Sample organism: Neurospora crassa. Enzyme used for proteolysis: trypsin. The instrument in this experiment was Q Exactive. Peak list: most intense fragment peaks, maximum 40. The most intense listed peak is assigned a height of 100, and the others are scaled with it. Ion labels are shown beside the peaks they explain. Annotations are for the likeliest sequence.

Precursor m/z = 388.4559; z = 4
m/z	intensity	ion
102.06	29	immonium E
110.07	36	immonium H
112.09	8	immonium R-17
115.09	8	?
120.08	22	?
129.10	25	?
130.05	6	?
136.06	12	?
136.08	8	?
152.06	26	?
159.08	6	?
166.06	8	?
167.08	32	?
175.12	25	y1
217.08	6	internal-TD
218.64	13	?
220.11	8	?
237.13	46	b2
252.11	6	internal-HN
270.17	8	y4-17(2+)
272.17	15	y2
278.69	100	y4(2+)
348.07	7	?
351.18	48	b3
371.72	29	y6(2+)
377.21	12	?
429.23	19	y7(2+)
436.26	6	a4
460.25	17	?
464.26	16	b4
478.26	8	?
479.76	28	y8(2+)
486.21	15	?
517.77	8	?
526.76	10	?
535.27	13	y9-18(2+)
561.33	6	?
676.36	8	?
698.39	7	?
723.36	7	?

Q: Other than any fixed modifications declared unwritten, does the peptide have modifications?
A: No.

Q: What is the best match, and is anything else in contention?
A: VHNIETDADKRPR - 0.99

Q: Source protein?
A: MGS207 protein (NCU00518, Q7SE55), residues 30 to 42.

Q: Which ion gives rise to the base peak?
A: The peak at m/z 278.69 is the ion y4(2+), which here means the last 4 residues (KRPR), charge 2+.

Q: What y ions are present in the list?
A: y1, y2, y4, y6, y7 and y8.